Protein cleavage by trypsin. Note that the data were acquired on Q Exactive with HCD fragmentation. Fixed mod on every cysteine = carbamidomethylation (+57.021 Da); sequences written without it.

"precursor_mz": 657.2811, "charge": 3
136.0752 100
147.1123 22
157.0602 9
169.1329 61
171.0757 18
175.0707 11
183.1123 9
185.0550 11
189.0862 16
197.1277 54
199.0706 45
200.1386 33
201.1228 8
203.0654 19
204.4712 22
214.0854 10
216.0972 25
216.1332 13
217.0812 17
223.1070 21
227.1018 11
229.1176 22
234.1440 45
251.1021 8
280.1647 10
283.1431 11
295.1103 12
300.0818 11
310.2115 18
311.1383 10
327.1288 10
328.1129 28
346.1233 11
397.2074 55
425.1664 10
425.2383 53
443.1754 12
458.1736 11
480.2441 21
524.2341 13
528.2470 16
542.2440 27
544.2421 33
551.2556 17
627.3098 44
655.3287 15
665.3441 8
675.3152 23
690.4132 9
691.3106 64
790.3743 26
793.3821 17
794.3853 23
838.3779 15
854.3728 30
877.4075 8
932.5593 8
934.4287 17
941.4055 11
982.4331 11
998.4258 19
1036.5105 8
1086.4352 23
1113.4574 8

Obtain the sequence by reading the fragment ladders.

Precursor (3+) at m/z 657.2811: neutral mass 1968.821 Da.

y ions in order from the C-terminus, measured from water plus a proton (19.018):
y1 147.1123: +128.0945 = K
y2 234.1440: +87.0317 = S
y3 397.2074: +163.0634 = Y
y4 544.2421: +147.0347 = M(+15.99)
y5 691.3106: +147.0685 = F
y6 854.3728: +163.0622 = Y
y7 941.4055: +87.0327 = S
y8 998.4258: +57.0203 = G
y9 1113.4574: +115.0316 = D
Remaining mass between the last y ion and MH+: 856.37 = a stretch that the mass alone does not identify

b series, reading in from the N-terminus, initial value a proton (1.007):
b2 217.0812: +216.0739 = possibly D + T, or E + S
b3 346.1233: +129.0421 = E
b4 443.1754: +97.0521 = P
b5 542.2440: +99.0686 = V
b6 655.3287: +113.0847 = L/I

b 655.3287 plus y 1113.4574 differs from the neutral mass plus two protons by 202.05 = possibly D + S

These steps get as far as [216.0739 Da]EPVL[202.05 Da]DGSYFM(+15.99)YSK, leaving the gaps open. L is written for L/I.

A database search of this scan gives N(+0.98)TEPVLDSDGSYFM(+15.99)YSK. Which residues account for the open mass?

N(+0.98)T accounts for the 216.0739 gap (calc. 216.075).
DS accounts for the 202.05 gap (calc. 202.059).
The whole peptide comes to 1968.830 Da, against 1968.821 measured.

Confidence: very high
Ion assignments: 136.0752 imm Y, 691.3106 y5, 169.1329 int(PV-28), 397.2074 y3, 197.1277 int(PV), 425.2383 int(PVLD), 234.1440 y2, 199.0706 b2-18, 627.3098 y5-64, 544.2421 y4, 854.3728 y6, 328.1129 b3-18, 542.2440 b5, 790.3743 y6-64, 229.1176 int(LD), 147.1123 y1, 480.2441 y4-64, 223.1070 int(SY-28), 203.0654 int(DS), 998.4258 y8, 310.2115 int(PVL), 217.0812 b2, 934.4287 y8-64, 189.0862 a2, 655.3287 b6, 216.1332 y2-18, 524.2341 b5-18, 295.1103 int(FM(+15.99)), 443.1754 b4, 346.1233 b3, 185.0550 int(DS-18), 175.0707 int(DS-28), 227.1018 int(EP), 458.1736 int(YFM(+15.99)), 283.1431 int(YF-28), 941.4055 y7, 425.1664 b4-18, 311.1383 int(YF), 1113.4574 y9, 201.1228 int(LD-28), 877.4075 y7-64, 251.1021 int(SY)